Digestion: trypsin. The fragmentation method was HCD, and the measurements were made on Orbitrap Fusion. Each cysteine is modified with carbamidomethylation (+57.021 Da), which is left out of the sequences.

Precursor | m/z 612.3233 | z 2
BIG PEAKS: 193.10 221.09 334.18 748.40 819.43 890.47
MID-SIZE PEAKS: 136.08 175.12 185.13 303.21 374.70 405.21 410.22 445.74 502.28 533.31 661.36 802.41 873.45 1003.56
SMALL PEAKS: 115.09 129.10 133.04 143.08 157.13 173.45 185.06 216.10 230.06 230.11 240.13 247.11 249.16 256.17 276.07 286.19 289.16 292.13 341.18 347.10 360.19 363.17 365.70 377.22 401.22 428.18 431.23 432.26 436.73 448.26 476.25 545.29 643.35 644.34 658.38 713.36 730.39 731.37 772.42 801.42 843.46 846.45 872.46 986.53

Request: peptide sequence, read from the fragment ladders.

With a charge of 2+, the precursor at m/z 612.3233 amounts to 1222.632 Da as a neutral molecule.

y series (read from the C-terminus; start 19.018, water plus a proton):
y1 175.12: +156.10 = R
y2 303.21: +128.09 = K
y3 432.26: +129.05 = E
y4 533.31: +101.05 = T
y5 661.36: +128.05 = Q
y6 748.40: +87.04 = S
y7 819.43: +71.03 = A
y8 890.47: +71.04 = A
y9 1003.56: +113.09 = L/I
What is left from the last y ion to MH+: 220.08 = a gap, perhaps G + Y

b-ion ladder, read starting at the N-terminus, from a single proton (1.007):
b2 221.09: +220.08 = a gap, perhaps G + Y
b3 334.18: +113.09 = L/I
b4 405.21: +71.03 = A
b5 476.25: +71.04 = A

From these steps alone: [220.08 Da]LAASQTEKR. L stands for leucine or isoleucine, which have the same mass.

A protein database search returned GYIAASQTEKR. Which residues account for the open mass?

220.08: GY, 220.085 by calculation
Calculated mass 1222.631 Da; observed 1222.632 Da.

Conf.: 0.99
Matched peaks: 175.12 -> y1, 303.21 -> y2, 432.26 -> y3, 533.31 -> y4, 661.36 -> y5, 748.40 -> y6, 374.70 -> y6²⁺, 819.43 -> y7, 410.22 -> y7²⁺, 890.47 -> y8, 445.74 -> y8²⁺, 1003.56 -> y9, 502.28 -> y9²⁺, 221.09 -> b2, 334.18 -> b3, 405.21 -> b4, 476.25 -> b5, 286.19 -> y2-NH3, 643.35 -> y5-H2O, 644.34 -> y5-NH3, 730.39 -> y6-H2O, 731.37 -> y6-NH3, 365.70 -> y6-H2O²⁺, 801.42 -> y7-H2O, 802.41 -> y7-NH3, 401.22 -> y7-H2O²⁺, 872.46 -> y8-H2O, 873.45 -> y8-NH3, 436.73 -> y8-H2O²⁺, 986.53 -> y9-NH3, 193.10 -> a2, 377.22 -> a4, 448.26 -> a5, 115.09 -> AA-CO internal, 143.08 -> AA internal, 157.13 -> IA-CO internal, 185.13 -> IA internal, 216.10 -> SQ internal, 230.11 -> QT internal, 256.17 -> IAA internal, 136.08 -> Imm-Y